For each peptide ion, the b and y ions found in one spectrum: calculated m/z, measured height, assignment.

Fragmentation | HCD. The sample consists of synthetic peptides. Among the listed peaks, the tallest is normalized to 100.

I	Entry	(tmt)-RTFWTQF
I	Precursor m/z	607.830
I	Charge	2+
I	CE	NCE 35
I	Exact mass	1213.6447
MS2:
166.086/30 <y1>
294.145/14 <y2>
395.193/10 <y3>
410.737/21 <b4++>
461.261/51 <b5++>
525.290/100 <b6++>
634.387/16 <b3>
820.467/29 <b4>
921.514/26 <b5>
//

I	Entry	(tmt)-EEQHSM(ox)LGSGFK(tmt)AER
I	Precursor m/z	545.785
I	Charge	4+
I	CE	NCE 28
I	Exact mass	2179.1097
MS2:
175.119/38 <y1>
359.213/8 <b1>
377.190/54 <b4++>
420.706/56 <b5++>
468.777/9 <y6++>
476.589/10 <y11+++>
488.255/65 <b2>
494.224/32 <b6++>
512.293/11 <y7++>
522.275/22 <y12+++>
540.804/100 <y8++>
550.766/17 <b7++>
564.961/31 <y13+++>
597.346/80 <y9++>
602.647/13 <b12+++>
616.314/75 <b3>
626.326/10 <b13+++>
669.340/23 <b14+++>
670.863/37 <y10++>
714.379/57 <y11++>
753.373/20 <b4>
//

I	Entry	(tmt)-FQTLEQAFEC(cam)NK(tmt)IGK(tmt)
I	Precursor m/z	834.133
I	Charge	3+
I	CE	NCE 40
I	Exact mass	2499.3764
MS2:
376.276/39 <y1>
377.239/86 <b1>
433.297/100 <y2>
452.323/9 <y4++>
505.297/80 <b2>
509.345/9 <y5++>
546.381/52 <y3>
589.360/21 <y6++>
606.345/82 <b3>
653.881/9 <y7++>
719.429/58 <b4>
727.416/9 <y8++>
762.934/10 <y9++>
826.963/6 <y10++>
848.472/69 <b5>
891.485/8 <y11++>
903.639/11 <y4>
948.027/5 <y12++>
976.530/46 <b6>
978.008/8 <b12++>
998.551/5 <y13++>
1017.682/10 <y5>
1034.551/2 <b13++>
1047.567/37 <b7>
1062.580/3 <y14++>
1177.713/13 <y6>
1194.636/13 <b8>
1306.755/12 <y7>
1323.678/11 <b9>
1453.824/9 <y8>
1483.709/4 <b10>
1524.861/8 <y9>
1597.752/5 <b11>
1652.919/2 <y10>
1781.962/3 <y11>
//

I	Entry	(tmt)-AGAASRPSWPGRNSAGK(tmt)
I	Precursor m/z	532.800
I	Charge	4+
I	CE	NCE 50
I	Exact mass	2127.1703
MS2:
301.207/30 <b1>
358.229/57 <b2>
372.222/17 <b6++>
376.276/48 <y1>
429.266/100 <b3>
433.297/72 <y2>
464.264/19 <b8++>
500.303/71 <b4>
504.334/32 <y3>
508.296/27 <y8++>
557.304/17 <b9++>
567.311/6 <y14+++>
587.335/29 <b5>
591.366/23 <y4>
601.336/7 <y9++>
634.341/14 <b11++>
644.852/6 <y10++>
693.378/13 <y11++>
705.409/13 <y5>
//

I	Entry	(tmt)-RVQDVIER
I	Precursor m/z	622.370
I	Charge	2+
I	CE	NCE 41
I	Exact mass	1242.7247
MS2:
175.119/100 <y1>
304.162/7 <y2>
364.716/80 <b4++>
386.271/16 <b1>
414.250/20 <b5++>
417.246/5 <y3>
470.793/10 <b6++>
485.340/4 <b2>
516.314/67 <y4>
535.314/17 <b7++>
613.398/8 <b3>
728.425/67 <b4>
759.400/6 <y6>
827.494/17 <b5>
858.468/19 <y7>
940.578/6 <b6>
1069.620/27 <b7>
//